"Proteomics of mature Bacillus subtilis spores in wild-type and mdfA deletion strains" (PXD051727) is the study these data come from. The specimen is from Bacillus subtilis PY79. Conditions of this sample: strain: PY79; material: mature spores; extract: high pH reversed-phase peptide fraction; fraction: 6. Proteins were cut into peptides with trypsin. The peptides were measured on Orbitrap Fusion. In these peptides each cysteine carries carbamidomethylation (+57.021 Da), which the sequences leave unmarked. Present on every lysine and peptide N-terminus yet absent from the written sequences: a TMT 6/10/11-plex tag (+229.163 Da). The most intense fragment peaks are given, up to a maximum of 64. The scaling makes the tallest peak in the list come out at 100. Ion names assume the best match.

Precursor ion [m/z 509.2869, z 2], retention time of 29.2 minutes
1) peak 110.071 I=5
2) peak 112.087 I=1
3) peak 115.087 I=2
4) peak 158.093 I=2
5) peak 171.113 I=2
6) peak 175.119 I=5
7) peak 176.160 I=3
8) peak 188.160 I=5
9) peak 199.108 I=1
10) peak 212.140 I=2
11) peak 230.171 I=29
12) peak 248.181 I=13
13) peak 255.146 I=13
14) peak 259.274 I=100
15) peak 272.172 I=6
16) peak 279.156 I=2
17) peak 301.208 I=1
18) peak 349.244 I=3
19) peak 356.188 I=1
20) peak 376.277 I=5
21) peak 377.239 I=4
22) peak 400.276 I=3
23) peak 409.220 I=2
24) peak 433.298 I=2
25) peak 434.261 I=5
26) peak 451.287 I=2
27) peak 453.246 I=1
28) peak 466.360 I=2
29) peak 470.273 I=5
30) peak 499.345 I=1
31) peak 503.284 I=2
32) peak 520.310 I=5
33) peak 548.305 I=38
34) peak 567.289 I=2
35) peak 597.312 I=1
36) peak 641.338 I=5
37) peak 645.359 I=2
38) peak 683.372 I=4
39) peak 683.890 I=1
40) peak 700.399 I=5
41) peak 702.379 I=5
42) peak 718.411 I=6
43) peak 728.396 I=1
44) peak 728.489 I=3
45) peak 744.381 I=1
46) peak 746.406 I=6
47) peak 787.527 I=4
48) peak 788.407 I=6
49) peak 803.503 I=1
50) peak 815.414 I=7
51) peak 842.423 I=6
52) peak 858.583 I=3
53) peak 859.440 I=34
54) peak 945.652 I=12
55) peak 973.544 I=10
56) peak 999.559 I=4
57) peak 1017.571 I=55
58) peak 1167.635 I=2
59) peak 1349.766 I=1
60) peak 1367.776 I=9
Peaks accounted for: y1 at 175.12, y2 at 272.17, y4 at 470.27, y6 at 641.34, b1 at 377.24, b2 at 434.26, b3 at 548.31, b4 at 645.36, b5 at 746.41, y1-NH3 at 158.09, y2-NH3 at 255.15, y4-NH3 at 453.25, y5-NH3 at 567.29, b5-H2O at 728.40, a1 at 349.24, a3 at 520.31, a5 at 718.41, prec at 1017.57, immonium R-NH3 at 112.09, whole tag at 230.17
Putative peptide: FGNPTPR
Estimated confidence: 0.99
Lower-ranked matches: n/a
Chemical formula: C43[13C]4H73N12[15N]O12
Bond coverage: 6 of 6
From protein: Dihydroorotate dehydrogenase B (NAD(+)), catalytic subunit (pyrD, P25996)
Position in protein: 51-57
Taxon: Bacillus subtilis
Residues whose order the peaks leave open: none